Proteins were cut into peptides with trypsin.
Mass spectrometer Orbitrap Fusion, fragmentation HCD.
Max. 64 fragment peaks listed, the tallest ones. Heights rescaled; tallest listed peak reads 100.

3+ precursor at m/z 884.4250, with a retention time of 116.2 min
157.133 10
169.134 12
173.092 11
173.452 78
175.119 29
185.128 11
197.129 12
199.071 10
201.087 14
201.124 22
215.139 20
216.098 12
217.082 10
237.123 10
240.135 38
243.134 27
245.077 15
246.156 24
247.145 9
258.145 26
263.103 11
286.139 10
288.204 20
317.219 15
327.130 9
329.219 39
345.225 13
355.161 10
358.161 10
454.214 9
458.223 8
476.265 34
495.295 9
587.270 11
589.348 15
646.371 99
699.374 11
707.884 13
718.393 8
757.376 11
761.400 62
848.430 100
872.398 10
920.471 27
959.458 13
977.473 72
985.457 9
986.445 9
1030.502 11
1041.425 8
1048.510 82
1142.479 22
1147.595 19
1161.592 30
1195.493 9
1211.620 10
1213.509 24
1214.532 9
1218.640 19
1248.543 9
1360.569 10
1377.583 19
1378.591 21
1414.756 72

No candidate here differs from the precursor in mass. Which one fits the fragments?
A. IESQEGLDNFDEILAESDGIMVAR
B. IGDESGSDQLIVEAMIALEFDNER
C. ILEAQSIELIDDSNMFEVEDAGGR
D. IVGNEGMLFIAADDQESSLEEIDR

The answer is IESQEGLDNFDEILAESDGIMVAR, option A. Per candidate, the matched b and y ions number 19 for A, 2 for B, 1 for C and 1 for D.

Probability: 99%
Ion assignments:
* 848.430 = y8
* 646.371 = y6
* 1048.510 = y10
* 977.473 = y9
* 761.400 = y7
* 476.265 = y4
* 1161.592 = y11
* 175.119 = y1
* 243.134 = b2
* 246.156 = y2
* 1378.591 = b12 isotope
* 215.139 = a2
* 1377.583 = b12
* 245.077 = int. DE
* 589.348 = y5
* 201.087 = int. AE
* 959.458 = y9-H2O
* 345.225 = y3
* 216.098 = int. SQ
* 757.376 = b7
* 263.103 = int. FD
* 1030.502 = y10-H2O
* 173.092 = int. AE-CO
* 185.128 = int. LA
* 587.270 = b5
* 286.139 = int. GLD
* 199.071 = int. ES-H2O
* 872.398 = b8
* 358.161 = int. DEI
* 217.082 = int. ES
* 157.133 = int. LA-CO
* 986.445 = b9
* 1248.543 = b11
* 458.223 = b4